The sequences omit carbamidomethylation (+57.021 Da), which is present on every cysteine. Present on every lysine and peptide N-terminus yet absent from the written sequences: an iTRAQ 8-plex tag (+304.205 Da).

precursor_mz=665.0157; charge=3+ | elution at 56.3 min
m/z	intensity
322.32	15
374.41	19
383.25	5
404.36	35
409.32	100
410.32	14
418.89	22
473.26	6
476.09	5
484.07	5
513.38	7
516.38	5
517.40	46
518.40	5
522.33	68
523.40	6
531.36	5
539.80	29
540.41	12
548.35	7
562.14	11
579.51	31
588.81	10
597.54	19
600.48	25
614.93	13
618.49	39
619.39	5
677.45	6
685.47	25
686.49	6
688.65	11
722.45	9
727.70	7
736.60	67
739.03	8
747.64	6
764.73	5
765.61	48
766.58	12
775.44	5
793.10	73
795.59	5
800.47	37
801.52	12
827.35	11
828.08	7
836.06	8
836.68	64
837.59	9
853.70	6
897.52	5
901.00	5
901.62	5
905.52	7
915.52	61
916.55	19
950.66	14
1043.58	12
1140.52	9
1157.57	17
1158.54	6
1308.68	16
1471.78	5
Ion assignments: 322.32 -> y2, 409.32 -> y3, 685.47 -> y5, 800.47 -> y6, 915.52 -> y7, 1043.58 -> y8, 1157.57 -> y9, 579.51 -> y9++, 614.93 -> y10++, 688.65 -> y11++, 739.03 -> y12++, 795.59 -> y13++, 404.36 -> b1, 517.40 -> b2, 618.49 -> b3, 765.61 -> b4, 418.89 -> b5++, 950.66 -> b6, 539.80 -> b7++, 597.54 -> b8++, 1308.68 -> b9, 1471.78 -> b10, 736.60 -> b10++, 793.10 -> b11++, 897.52 -> y7-H2O, 513.38 -> y8-H2O++, 600.48 -> b3-H2O, 747.64 -> b4-H2O, 901.00 -> b13-H2O++, 522.33 -> y4 or y8++, 836.68 -> b12++ or b5, 410.32 -> y3 isotope, 518.40 -> b2 isotope, 619.39 -> b3 isotope, 686.49 -> y5 isotope, 766.58 -> b4 isotope, 801.52 -> y6 isotope, 916.55 -> y7 isotope, 1158.54 -> y9 isotope
Sequence: VITFANQDDYISFR (0.99)
Modifications: only the fixed ones | Molecular formula: C84[13C]7H137N22[15N]O27 | Calculated monoisotopic mass: 1992.0259 Da | Mass error: -0.3 ppm | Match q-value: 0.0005 | Measured neutral mass: 1992.025 Da | Order taken from the database: F13-R14

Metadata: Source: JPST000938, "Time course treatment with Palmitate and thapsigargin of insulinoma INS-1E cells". Species of origin: Rattus rattus. Proteins digested, iTRAQ 8-plex labelled, pooled, fractionated by liquid chromatography (fractions each run separately), analysed by LC-MS/MS on LTQ Orbitrap Velos. The sample: material: INS-1E insulinoma cells; strain: INS-1E. The enzyme used for digestion was trypsin. Instrument and fragmentation method: LTQ Orbitrap Velos, CID. Fragment masses are of low resolution, good to about 0.5 m/z.